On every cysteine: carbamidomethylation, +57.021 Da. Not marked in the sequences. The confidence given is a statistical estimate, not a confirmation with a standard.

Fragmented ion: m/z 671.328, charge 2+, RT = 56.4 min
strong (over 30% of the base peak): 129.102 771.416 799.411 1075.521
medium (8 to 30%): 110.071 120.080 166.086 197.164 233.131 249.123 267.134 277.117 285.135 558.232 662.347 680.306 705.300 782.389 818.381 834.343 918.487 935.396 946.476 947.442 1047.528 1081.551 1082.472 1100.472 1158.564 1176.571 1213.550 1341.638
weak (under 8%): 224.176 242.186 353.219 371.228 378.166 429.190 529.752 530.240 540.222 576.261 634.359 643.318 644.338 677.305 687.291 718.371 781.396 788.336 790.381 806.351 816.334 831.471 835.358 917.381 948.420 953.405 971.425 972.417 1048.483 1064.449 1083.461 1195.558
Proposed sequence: KLEGSFHFETF
Estimated confidence: confident
Mods: none
Elemental formula: C64H88N14O18
Matched intensity: 62%
Backbone bonds with an ion: 8 of 10
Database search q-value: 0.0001
Measured neutral mass: 1340.641 Da
Cleavage: one end was not made by the enzyme
Order not fixed by the main ion series: G4-F6
Assignments: {"y1": 166.09, "y2": 267.13, "y5": 680.31, "y8": 971.43, "y9": 1100.47, "y10": 1213.55, "b2": 242.19, "b3": 371.23, "b6": 662.35, "b7": 799.41, "b8": 946.48, "b9": 1075.52, "b10": 1176.57, "y2-H2O": 249.12, "y3-H2O": 378.17, "y8-H2O": 953.41, "b2-H2O": 224.18, "b3-H2O": 353.22, "b6-H2O": 644.34, "b7-H2O": 781.40, "b7-NH3": 782.39, "b9-NH3++": 529.75, "b10-H2O": 1158.56, "a6": 634.36, "a7": 771.42, "a8": 918.49, "a9": 1047.53, "int. FE": 277.12, "int. FH": 285.14, "int. GSFH": 429.19, "H immonium": 110.07, "F immonium": 120.08}

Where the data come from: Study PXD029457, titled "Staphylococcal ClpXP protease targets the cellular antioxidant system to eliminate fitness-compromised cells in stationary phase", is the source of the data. Species: Staphylococcus aureus. Digested with trypsin. MS/MS acquired on Orbitrap Fusion Lumos.